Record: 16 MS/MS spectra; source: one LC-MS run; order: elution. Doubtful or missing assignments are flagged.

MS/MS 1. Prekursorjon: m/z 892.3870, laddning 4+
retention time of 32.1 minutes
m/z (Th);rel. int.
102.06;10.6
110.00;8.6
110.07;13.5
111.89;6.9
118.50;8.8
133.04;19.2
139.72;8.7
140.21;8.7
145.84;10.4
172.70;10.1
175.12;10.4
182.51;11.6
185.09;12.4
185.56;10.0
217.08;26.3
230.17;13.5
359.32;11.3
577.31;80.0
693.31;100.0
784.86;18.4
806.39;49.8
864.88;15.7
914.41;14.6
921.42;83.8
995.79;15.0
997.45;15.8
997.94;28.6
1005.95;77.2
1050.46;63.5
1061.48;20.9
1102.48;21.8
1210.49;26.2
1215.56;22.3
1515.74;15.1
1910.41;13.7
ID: (+229.16)-TC(+57.02)SDIDEC(+57.02)SEQPSVC(+57.02)GSHAIC(+57.02)NNHPGTFR isolated at M+2, 90%
Annotation: b4 = 693.31; b6 = 921.42; y5 = 577.31; y18²⁺ = 1005.95; b7 = 1050.46; b5 = 806.39; internal SE = 217.08; b8 = 1210.49; y10 = 1215.56; y9 = 1102.48; y19-NH3²⁺ = 1061.48; imm(C(cam)) = 133.04; y18-NH3²⁺ = 997.45; cleaved tag = 230.17; imm(H) = 110.07; internal PS = 185.09; imm(E) = 102.06; y1 = 175.12

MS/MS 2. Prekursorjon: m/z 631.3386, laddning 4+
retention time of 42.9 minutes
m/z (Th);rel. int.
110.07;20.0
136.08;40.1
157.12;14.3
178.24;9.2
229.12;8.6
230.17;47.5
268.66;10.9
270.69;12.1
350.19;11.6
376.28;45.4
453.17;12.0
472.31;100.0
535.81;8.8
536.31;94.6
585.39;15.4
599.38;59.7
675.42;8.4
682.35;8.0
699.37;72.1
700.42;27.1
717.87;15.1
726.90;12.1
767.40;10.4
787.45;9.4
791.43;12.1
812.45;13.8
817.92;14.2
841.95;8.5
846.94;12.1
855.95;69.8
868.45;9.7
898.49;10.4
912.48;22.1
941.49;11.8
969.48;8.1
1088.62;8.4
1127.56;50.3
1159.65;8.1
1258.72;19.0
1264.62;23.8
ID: K(+229.16)NLDSTTVAVHGEEIYC(+57.02)K(+229.16), 95%
Annotation: b2 = 472.31; y2 = 536.31; y3 = 699.37; b14²⁺ = 855.95; y7 = 1127.56; cleaved tag = 230.17; y1 = 376.28; imm(Y) = 136.08; b4 = 700.42; y8 = 1264.62; b15²⁺ = 912.48; imm(H) = 110.07; b10 = 1258.72; b3 = 585.39; y10²⁺ = 717.87; y12²⁺ = 817.92; y4 = 812.45; b12²⁺ = 726.90; b13²⁺ = 791.43; b14-H2O²⁺ = 846.94; internal HGEE = 453.17; y5 = 941.49; y3²⁺ = 350.19; y2²⁺ = 268.66; y11²⁺ = 767.40; y13²⁺ = 868.45; b5 = 787.45; b8-H2O²⁺ = 535.81; internal LD = 229.12; b8 = 1088.62; b9 = 1159.65; y15²⁺ = 969.48; y9²⁺ = 682.35

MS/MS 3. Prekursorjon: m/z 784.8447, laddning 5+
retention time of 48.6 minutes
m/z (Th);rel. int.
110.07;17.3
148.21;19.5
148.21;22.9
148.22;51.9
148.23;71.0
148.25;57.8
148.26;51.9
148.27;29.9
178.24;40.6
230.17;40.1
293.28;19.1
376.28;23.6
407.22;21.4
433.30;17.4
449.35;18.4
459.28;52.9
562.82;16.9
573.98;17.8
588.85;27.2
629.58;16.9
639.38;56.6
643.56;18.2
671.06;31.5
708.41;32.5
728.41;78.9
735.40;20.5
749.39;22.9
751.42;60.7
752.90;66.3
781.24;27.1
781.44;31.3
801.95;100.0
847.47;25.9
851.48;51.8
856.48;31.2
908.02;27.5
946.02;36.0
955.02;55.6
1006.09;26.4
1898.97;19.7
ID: (+229.16)-SAAPQELN(+0.98)GK(+229.16)PASPTPVIVTSHTANK(+229.16)EEK(+229.16) isolated at M+1, 90%
Annotation: y10²⁺ = 801.95; b10²⁺ = 728.41; y9²⁺ = 751.42; y7²⁺ = 639.38; b15²⁺ = 955.02; b3 = 459.28; y11²⁺ = 851.48; cleaved tag = 230.17; b15-H2O²⁺ = 946.02; y14³⁺ = 671.06; parent-NH3⁵⁺ iso1 = 781.44; y12²⁺ = 908.02; y6²⁺ = 588.85; parent-NH3⁵⁺ = 781.24; y14²⁺ = 1006.09; y1 = 376.28; imm(H) = 110.07

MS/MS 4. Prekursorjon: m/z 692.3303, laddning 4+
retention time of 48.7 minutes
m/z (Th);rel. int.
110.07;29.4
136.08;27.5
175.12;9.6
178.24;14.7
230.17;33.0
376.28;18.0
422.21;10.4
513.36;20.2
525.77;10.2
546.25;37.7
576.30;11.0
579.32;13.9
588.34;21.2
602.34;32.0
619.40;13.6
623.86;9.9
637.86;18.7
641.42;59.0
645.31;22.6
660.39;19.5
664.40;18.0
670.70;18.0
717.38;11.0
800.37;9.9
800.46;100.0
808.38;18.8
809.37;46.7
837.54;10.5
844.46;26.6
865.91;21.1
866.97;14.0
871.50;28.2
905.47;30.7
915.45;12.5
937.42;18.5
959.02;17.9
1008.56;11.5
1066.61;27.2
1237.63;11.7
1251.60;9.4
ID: ETQK(+229.16)ENYEHNDLVEYVC(+57.02)NPR, 90%
Annotation: b11²⁺ = 809.37; y4 = 546.25; cleaved tag = 230.17; imm(H) = 110.07; imm(Y) = 136.08; y5 = 645.31; b12²⁺ = 865.91; y6 = 808.38; y7 = 937.42; b13²⁺ = 915.45; b11-H2O²⁺ = 800.37; y1 = 175.12; b8 = 1251.60

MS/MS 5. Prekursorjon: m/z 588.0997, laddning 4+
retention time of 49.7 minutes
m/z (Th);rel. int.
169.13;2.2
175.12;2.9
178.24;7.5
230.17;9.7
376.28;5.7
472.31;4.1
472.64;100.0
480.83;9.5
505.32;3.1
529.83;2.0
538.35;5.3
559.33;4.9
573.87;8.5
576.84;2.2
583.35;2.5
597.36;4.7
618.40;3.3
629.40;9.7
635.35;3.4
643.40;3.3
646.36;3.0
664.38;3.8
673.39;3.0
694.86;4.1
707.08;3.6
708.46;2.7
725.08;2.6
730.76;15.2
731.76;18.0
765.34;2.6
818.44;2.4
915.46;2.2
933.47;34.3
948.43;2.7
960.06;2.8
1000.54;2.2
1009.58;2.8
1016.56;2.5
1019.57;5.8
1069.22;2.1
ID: (+229.16)-TVESATDIRADINK(+229.16)K(+229.16) isolated at M+1, 99%
Annotation: y8³⁺ = 472.64; b7 = 933.47; cleaved tag = 230.17; y4²⁺ = 480.83; y6²⁺ = 573.87; y1 = 376.28; y5²⁺ = 538.35; b3 = 559.33; y12³⁺ = 597.36; b11²⁺ = 694.86; internal NK(+229.16) = 472.31; y7-NH3²⁺ = 643.40; y14³⁺ = 673.39; b4 = 646.36; y14²⁺ = 1009.58; y13²⁺ = 960.06; y8²⁺ = 708.46; parent-H2O⁴⁺ = 583.35; b6 = 818.44; b7-H2O = 915.46; y5-NH3²⁺ = 529.83

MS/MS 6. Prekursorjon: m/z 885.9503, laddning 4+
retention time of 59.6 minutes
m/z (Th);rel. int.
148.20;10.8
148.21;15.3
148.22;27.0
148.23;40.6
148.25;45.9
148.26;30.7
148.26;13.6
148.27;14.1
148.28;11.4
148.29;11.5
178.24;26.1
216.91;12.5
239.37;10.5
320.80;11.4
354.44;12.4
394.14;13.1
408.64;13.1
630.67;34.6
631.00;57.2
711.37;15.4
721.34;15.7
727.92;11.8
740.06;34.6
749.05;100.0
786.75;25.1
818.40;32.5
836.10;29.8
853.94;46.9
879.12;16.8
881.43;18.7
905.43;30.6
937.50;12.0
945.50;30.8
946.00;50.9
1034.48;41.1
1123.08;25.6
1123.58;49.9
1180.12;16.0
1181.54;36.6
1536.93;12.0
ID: (+229.16)-TSNSDRETK(+229.16)LPSDSPGNIFESPTTSEQR isolated at M+2, 80% or (+229.16)-TSN(+0.98)SDRETK(+229.16)LPSDSPGNIFESPTTSEQR isolated at M+1, 5% or another sequence or form, 15%
Annotation for the first candidate: b17³⁺ = 749.05; b13³⁺ iso1 = 631.00; b13²⁺ iso1 = 946.00; b17²⁺ iso1 = 1123.58; y9 = 1034.48; y10 = 1181.54; b13³⁺ = 630.67; y7 = 818.40; b13²⁺ = 945.50; y8 = 905.43; b17²⁺ = 1123.08; b18³⁺ = 786.75; y6 = 721.34

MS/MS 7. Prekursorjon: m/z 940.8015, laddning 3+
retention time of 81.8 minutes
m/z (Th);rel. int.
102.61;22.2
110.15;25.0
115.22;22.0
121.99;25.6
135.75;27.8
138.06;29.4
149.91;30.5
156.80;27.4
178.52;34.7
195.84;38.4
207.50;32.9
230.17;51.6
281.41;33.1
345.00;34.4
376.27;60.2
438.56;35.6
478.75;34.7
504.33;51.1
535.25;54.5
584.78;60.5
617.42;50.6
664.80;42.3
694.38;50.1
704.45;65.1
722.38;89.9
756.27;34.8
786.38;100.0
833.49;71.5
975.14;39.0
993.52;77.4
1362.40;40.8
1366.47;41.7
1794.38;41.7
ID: (+229.16)-GQM(+15.99)SHPGEVC(+57.02)SALNLC(+57.02)ESLQK(+229.16) isolated at M+1, 98%
Annotation: b5 = 786.38; b5-CH4SO = 722.38; y6 = 993.52; y5 = 833.49; y4 = 704.45; b9²⁺ = 584.78; y1 = 376.27; b8²⁺ = 535.25; cleaved tag = 230.17; y2 = 504.33; y3 = 617.42; y10-NH3²⁺ = 694.38; b10²⁺ = 664.80

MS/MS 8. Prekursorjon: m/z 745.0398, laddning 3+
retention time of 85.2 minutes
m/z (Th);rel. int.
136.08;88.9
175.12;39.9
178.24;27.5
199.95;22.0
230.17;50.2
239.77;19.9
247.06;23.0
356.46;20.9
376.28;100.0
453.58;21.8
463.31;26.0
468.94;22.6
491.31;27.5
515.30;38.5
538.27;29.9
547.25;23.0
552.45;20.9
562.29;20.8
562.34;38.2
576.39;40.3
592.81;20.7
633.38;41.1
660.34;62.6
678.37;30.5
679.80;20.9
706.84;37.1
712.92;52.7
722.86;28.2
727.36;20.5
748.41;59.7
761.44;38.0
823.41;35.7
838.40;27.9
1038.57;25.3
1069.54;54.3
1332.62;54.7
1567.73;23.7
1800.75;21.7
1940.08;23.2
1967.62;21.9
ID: (+229.16)-VADYC(+57.02)ENNYIQAADK(+229.16) isolated at M+1, 99%
Annotation: y1 = 376.28; imm(Y) = 136.08; cleaved tag = 230.17; y4 = 633.38; b3 = 515.30; y3 = 562.34; y5 = 761.44; b4 = 678.37; b5 = 838.40; y2 = 491.31

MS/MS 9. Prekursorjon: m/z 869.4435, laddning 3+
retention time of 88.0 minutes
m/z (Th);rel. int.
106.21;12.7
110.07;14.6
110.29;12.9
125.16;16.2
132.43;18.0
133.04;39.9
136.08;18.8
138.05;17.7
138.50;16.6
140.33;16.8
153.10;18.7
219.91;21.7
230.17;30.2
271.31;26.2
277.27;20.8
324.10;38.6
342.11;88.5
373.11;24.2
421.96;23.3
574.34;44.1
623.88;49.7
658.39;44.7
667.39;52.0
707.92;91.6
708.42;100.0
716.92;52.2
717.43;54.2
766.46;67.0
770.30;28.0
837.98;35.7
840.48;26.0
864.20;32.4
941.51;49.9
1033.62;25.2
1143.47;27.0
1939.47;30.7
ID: LAGK(+229.16)PTHVNVSVVM(+15.99)SDVEGVC(+57.02)Y, 90%
Annotation: b12-H2O²⁺ iso1 = 708.42; b12-H2O²⁺ = 707.92; y2 = 342.11; b13²⁺ = 766.46; b12²⁺ iso1 = 717.43; b12²⁺ = 716.92; b11²⁺ = 667.39; b10²⁺ = 623.88; b11-H2O²⁺ = 658.39; b9²⁺ = 574.34; imm(C(cam)) = 133.04; y2-H2O = 324.10; cleaved tag = 230.17; imm(Y) = 136.08; imm(H) = 110.07

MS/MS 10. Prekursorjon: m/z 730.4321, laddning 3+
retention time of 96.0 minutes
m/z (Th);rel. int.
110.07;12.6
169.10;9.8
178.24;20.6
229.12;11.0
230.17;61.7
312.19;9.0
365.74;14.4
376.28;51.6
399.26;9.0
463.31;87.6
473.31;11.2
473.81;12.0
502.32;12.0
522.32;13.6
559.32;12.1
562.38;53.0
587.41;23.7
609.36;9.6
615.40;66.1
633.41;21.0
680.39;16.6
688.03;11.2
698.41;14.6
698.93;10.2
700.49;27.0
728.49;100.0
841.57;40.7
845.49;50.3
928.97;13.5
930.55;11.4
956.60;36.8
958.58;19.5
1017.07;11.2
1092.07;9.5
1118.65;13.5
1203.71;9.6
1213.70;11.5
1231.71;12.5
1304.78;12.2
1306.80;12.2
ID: K(+229.16)GSLLIDSSTIDPAVSK(+229.16), 98%
Annotation: b5 = 728.49; y2 = 463.31; b4 = 615.40; cleaved tag = 230.17; y3 = 562.38; y1 = 376.28; y6 = 845.49; b6 = 841.57; b7 = 956.60; a5 = 700.49; a4 = 587.41; y4 = 633.41; y7 = 958.58; y5²⁺ = 365.74; b8²⁺ = 522.32; b10 = 1231.71; b3 = 502.32; b10-H2O = 1213.70; internal ID = 229.12; internal PA = 169.10; a10 = 1203.71

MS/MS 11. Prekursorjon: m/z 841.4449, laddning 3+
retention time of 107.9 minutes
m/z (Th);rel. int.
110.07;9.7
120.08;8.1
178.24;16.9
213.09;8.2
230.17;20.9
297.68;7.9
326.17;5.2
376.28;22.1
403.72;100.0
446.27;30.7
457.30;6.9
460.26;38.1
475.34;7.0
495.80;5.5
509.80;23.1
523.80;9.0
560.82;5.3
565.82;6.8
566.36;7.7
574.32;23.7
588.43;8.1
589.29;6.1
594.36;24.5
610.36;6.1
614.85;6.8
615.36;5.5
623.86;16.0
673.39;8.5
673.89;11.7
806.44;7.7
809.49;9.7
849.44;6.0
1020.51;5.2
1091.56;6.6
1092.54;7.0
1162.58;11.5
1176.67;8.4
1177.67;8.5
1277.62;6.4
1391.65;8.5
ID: (+229.16)-VAGHPDIVIN(+0.98)NAAGNFISPTER, 55% or (+229.16)-VAGHPDIVINN(+0.98)AAGNFISPTER, 40%
Annotation for the first candidate: b6²⁺ = 403.72; b7²⁺ = 460.26; b4 = 594.36; b8²⁺ = 509.80; cleaved tag = 230.17; b10²⁺ = 623.86; y11 = 1162.58; imm(H) = 110.07; y13 = 1391.65; b5-H2O = 673.39; internal PD = 213.09; imm(F) = 120.08; b4²⁺ = 297.68; a4 = 566.36; b6 = 806.44; b3 = 457.30; b10-H2O²⁺ = 614.85; y10 = 1091.56; y5 = 589.29; y7 = 849.44; y9 = 1020.51; internal PDI = 326.17

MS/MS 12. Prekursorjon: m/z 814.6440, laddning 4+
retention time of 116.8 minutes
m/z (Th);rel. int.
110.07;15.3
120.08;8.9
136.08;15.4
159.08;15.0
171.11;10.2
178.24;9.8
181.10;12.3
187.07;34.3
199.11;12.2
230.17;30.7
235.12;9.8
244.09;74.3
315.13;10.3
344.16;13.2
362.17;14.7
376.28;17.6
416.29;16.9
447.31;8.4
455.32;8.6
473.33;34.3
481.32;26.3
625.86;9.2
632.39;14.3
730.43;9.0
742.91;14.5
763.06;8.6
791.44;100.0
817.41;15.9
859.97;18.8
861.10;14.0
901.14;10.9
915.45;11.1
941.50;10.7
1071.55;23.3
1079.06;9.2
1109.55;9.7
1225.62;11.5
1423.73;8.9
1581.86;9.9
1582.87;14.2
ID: DAGAPTYMYEFQYHPSFSSDMK(+229.16)PK(+229.16), 99%
Annotation: y10²⁺ = 791.44; b3 = 244.09; b2 = 187.07; y2 = 473.33; cleaved tag = 230.17; y4²⁺ = 481.32; y11²⁺ = 859.97; y1 = 376.28; imm(Y) = 136.08; imm(H) = 110.07; a2 = 159.08; internal PTY = 362.17; y9²⁺ = 742.91; y10 iso1 = 1582.87; internal PTY-H2O = 344.16; internal PT-H2O = 181.10; internal PT = 199.11; y12²⁺ = 941.50; b4 = 315.13; internal PT-CO = 171.11; y10 = 1581.86; internal HP = 235.12; y14²⁺ = 1079.06; y7²⁺ = 625.86; imm(F) = 120.08; y2-H2O = 455.32

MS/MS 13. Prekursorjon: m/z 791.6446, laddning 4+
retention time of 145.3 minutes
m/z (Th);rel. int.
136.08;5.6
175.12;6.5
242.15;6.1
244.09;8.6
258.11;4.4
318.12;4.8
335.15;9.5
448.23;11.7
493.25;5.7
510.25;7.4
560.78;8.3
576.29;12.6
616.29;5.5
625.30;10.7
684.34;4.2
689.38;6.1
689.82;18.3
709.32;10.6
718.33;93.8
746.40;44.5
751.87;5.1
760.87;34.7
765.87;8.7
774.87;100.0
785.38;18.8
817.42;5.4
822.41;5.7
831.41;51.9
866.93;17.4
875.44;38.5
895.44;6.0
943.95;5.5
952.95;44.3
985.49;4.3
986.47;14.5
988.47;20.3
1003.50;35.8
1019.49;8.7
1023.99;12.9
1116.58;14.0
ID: (+229.16)-FC(+57.02)FTPHTEEGLLAGDAALQEGLQLC(+57.02)R isolated at M+1, 99%
Annotation: b11²⁺ = 774.87; b10²⁺ = 718.33; b12²⁺ = 831.41; y6 = 746.40; b15²⁺ = 952.95; y7 = 875.44; y8 = 1003.50; b16²⁺ = 988.47; b4 = 785.38; b9²⁺ = 689.82; b13²⁺ = 866.93; y8-NH3 = 986.47; y9 = 1116.58; b17²⁺ = 1023.99; y4 = 576.29; y3 = 448.23; b8²⁺ = 625.30; b10-H2O²⁺ = 709.32; y2 = 335.15; b6 = 1019.49; b11-H2O²⁺ = 765.87; internal AGD = 244.09; b7²⁺ = 560.78; b6²⁺ = 510.25; y1 = 175.12; y5 = 689.38; internal LQ = 242.15; b14²⁺ = 895.44; y8-H2O²⁺ = 493.25; b12-H2O²⁺ = 822.41; b8-H2O²⁺ = 616.29; b15-H2O²⁺ = 943.95; y2-NH3 = 318.12; internal QE = 258.11; y8-H2O = 985.49; b3 = 684.34

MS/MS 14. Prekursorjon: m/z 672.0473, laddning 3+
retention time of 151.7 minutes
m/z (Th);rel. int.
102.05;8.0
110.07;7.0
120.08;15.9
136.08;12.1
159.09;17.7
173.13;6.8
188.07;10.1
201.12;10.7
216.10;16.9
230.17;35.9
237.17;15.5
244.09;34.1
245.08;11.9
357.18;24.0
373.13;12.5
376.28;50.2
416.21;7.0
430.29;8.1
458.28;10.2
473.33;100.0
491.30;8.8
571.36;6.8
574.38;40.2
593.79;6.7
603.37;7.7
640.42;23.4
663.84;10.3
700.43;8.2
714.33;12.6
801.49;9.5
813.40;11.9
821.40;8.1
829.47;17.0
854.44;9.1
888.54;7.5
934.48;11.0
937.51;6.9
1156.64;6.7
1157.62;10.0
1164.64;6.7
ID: NEILDEVISLSQVTPK(+229.16), 99%
Annotation: y2 = 473.33; y1 = 376.28; y3 = 574.38; cleaved tag = 230.17; b2 = 244.09; b3 = 357.18; a2 = 216.10; y2²⁺ = 237.17; b6 = 714.33; internal DE = 245.08; b7 = 813.40; internal IS = 201.12; imm(E) = 102.05; y6 = 888.54; internal SLSQ = 416.21; internal IS-CO = 173.13

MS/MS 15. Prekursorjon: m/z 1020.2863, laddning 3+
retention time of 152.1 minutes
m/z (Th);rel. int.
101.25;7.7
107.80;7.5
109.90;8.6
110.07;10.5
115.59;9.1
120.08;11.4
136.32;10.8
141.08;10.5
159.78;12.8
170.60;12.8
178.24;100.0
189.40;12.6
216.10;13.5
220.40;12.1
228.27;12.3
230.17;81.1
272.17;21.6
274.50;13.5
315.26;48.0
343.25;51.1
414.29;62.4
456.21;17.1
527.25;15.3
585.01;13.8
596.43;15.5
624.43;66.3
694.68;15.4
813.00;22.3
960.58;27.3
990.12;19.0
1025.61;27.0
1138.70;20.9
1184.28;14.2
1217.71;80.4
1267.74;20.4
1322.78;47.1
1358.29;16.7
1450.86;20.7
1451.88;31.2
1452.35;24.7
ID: (+229.16)-LAPIPETQAVAIK(+229.16)EIAIQTNLLPR isolated at M+1, 90%
Annotation: cleaved tag = 230.17; y20²⁺ = 1217.71; b4 = 624.43; b2 = 414.29; b1 = 343.25; a1 = 315.26; y22²⁺ = 1322.78; b14²⁺ = 960.58; y9 = 1025.61; y12²⁺ = 813.00; y2 = 272.17; y10 = 1138.70; y11 = 1267.74; y16²⁺ = 990.12; internal PETQ = 456.21; a4 = 596.43; internal PETQA = 527.25; internal TN = 216.10

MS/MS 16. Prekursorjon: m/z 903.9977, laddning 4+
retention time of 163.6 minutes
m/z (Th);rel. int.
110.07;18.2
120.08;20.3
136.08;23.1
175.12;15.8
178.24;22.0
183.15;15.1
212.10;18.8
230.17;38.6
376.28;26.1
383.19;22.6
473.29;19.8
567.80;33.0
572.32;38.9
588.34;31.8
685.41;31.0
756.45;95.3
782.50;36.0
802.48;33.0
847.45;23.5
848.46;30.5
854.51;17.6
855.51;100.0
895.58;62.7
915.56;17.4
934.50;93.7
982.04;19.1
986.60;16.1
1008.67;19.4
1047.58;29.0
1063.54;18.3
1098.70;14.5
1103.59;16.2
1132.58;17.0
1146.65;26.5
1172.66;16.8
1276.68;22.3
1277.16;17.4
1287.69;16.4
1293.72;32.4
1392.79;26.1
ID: (+229.16)-ENVIAVPNLSEAVQDADLLVFVIPHQFIHR, 90%
Annotation: b6 = 855.51; b5 = 756.45; y7 = 934.50; b3 = 572.32; cleaved tag = 230.17; y10 = 1293.72; b4 = 685.41; y8 = 1047.58; y9 = 1146.65; y11 = 1392.79; imm(F) = 120.08; internal PN = 212.10; imm(H) = 110.07; y1 = 175.12

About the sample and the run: Source species: Felis catus. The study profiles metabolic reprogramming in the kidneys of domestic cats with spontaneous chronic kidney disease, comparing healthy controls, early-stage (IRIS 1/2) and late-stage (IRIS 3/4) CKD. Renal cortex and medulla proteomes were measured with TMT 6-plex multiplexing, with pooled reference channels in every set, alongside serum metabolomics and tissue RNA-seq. Experimental condition: material: kidney medulla. The protein sample was treated with trypsin for digestion. Measured on Orbitrap Fusion Lumos.